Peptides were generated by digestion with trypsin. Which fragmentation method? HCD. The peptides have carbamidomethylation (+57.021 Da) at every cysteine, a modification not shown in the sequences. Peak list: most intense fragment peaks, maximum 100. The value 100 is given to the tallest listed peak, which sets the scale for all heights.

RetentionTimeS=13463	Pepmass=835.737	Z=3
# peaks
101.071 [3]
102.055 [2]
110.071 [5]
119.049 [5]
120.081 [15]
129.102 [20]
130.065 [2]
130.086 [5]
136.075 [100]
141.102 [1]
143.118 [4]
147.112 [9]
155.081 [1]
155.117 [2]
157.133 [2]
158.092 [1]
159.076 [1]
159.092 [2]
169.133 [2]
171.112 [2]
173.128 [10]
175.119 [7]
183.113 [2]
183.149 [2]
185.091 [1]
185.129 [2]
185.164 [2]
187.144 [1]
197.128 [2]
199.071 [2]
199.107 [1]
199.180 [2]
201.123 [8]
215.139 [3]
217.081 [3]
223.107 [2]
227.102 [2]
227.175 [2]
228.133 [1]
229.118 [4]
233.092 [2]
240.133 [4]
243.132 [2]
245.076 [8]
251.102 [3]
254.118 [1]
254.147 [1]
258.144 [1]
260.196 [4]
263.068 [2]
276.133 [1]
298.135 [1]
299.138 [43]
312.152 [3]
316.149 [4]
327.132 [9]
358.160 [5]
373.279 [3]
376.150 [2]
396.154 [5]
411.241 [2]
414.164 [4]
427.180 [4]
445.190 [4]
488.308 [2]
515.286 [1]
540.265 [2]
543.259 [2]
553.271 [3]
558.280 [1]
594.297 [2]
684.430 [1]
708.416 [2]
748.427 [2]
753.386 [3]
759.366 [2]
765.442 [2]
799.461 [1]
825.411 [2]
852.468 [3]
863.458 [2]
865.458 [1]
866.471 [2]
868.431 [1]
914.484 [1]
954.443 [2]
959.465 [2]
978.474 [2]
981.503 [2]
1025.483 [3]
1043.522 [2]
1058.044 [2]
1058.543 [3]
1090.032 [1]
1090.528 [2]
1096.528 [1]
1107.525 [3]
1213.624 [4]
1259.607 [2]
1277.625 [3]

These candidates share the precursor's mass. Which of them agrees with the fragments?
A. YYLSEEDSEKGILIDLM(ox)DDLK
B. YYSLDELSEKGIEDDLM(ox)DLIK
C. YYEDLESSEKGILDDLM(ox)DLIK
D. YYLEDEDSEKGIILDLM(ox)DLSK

Answer B: YYSLDELSEKGIEDDLM(ox)DLIK. The b and y ions that match come to 5 for A, 13 for B, 10 for C and 3 for D.

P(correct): 0.99
Marked peaks:
mz,ion
147.112,y(1)
260.196,y(2)
373.279,y(3)
187.144,y(3)^2
488.308,y(4)
748.427,y(6)
863.458,y(7)
978.474,y(8)
1107.525,y(9)
1277.625,y(11)
1090.032,y(19)^2
327.132,b(2)
414.164,b(3)
129.102,y(1)-H2O
130.086,y(1)-NH3
684.430,y(6)-CH4SO
914.484,y(8)-CH4SO
1043.522,y(9)-CH4SO
1213.624,y(11)-CH4SO
1259.607,y(11)-H2O
759.366,y(13)-NH3^2
396.154,b(3)-H2O
299.138,a(2)
143.118,int. GI-CO
171.112,int. GI
173.128,int. SL-CO
183.113,int. SL-H2O
199.071,int. SE-H2O
199.180,int. LI-CO
201.123,int. SL
215.139,int. EL-CO
217.081,int. SE
223.107,int. YS-CO
227.175,int. LI
229.118,int. LD
233.092,int. YS-H2O
240.133,int. EK-H2O
243.132,int. EL
245.076,int. DE
251.102,int. YS
258.144,int. EK
263.068,int. M(ox)D
316.149,int. SLD
358.160,int. LDE
376.150,int. DLM(ox)
445.190,int. SLDE
102.055,imm. E
136.075,imm. Y
1090.528,y(19)^2 13C